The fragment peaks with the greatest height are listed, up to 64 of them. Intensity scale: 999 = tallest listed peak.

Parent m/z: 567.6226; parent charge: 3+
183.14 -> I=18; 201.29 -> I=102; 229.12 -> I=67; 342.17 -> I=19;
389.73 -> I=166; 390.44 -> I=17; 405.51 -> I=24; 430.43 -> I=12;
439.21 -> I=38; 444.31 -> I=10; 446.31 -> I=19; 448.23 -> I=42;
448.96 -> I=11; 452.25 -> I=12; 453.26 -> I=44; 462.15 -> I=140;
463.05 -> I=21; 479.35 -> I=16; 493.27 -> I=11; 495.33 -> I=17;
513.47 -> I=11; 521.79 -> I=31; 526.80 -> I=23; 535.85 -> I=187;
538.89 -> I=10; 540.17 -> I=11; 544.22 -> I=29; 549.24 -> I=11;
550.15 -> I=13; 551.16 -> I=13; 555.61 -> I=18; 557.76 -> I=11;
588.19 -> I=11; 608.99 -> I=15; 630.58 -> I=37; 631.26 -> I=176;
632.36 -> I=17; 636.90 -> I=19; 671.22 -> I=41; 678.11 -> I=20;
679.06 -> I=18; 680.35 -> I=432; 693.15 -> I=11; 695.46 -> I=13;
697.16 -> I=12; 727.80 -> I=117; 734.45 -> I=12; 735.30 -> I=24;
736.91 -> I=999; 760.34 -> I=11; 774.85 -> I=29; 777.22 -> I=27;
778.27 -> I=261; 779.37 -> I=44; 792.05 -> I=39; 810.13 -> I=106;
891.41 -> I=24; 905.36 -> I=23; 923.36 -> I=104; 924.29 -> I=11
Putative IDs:
1. DLISHDELFSDIYK[Label:13C(6)] (0.99)
PTMs: a heavy SILAC label on K14
Molecular formula: C71[13C]6H115N17O26
Monoisotopic mass: 1699.8400 Da
Mass error: +3.5 ppm
Intensity explained: 77%
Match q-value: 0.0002
Protein: Translationally-controlled tumor protein (Tpt1, P63028)
Measured neutral mass: 1699.846 Da
Stretches of unproven order: D1-L2, S4-E7, D11-Y13
Labelled peaks: 736.91 [y12++] | 680.35 [y11++] | 778.27 [y6] | 535.85 [b9++] | 631.26 [y5] | 389.73 [y6++] | 462.15 [b8++] | 727.80 [y12-H2O++] | 923.36 [b8] | 229.12 [b2] | 779.37 [y6 iso1] | 453.26 [b8-H2O++] | 671.22 [y11-H2O++] | 544.22 [y4] | 774.85 [b13++] | 405.51 [b7++] | 891.41 [y7] | 905.36 [b8-H2O] | 526.80 [b9-H2O++] | 632.36 [y5 iso1] | 924.29 [b8 iso1]

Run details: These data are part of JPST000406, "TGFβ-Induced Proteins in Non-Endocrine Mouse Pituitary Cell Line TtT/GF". The specimen is from Mus musculus. The sample: strain: TtT/GF; material: cultured cells; silac mix: vehicle (light) and SB431542 TGFβ receptor I inhibitor (heavy); fraction: fraction 1. Digestion: trypsin. Acquired on LTQ Orbitrap. Low-resolution MS/MS; allow 0.5 m/z on fragment masses.